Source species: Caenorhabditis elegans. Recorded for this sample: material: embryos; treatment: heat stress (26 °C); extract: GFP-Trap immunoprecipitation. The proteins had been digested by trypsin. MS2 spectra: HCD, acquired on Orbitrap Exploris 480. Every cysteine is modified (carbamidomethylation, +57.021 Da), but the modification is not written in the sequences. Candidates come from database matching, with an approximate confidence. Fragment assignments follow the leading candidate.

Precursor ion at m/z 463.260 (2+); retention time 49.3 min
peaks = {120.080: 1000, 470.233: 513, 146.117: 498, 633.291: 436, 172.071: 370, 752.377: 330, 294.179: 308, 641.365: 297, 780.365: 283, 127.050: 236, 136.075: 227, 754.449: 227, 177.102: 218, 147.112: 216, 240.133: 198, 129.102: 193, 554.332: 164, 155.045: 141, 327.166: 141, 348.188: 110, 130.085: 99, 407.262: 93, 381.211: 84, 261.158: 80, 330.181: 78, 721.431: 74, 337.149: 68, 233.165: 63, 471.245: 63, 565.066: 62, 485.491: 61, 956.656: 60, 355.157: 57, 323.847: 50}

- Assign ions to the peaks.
  120.08,immonium F
172.07,b2
294.18,y2
641.37,y5
754.45,y6
147.11,y1
129.10,y1-H2O
554.33,y4
155.05,b2-NH3
348.19,LSF internal
130.09,y1-NH3
407.26,y3
261.16,FL internal
330.18,LSF-H2O internal
233.17,FL-CO internal
355.16,b4-NH3

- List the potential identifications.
  GNLSFLFK
Posterior probability: 99%

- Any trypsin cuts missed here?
  No, none.

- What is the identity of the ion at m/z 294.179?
  m/z 294.179 corresponds to y2, i.e. the last 2 residues (FK), charge 1+.

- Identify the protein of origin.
  Probable mannose-6-phosphate isomerase (ZK632.4, P34650), residues 81 to 88.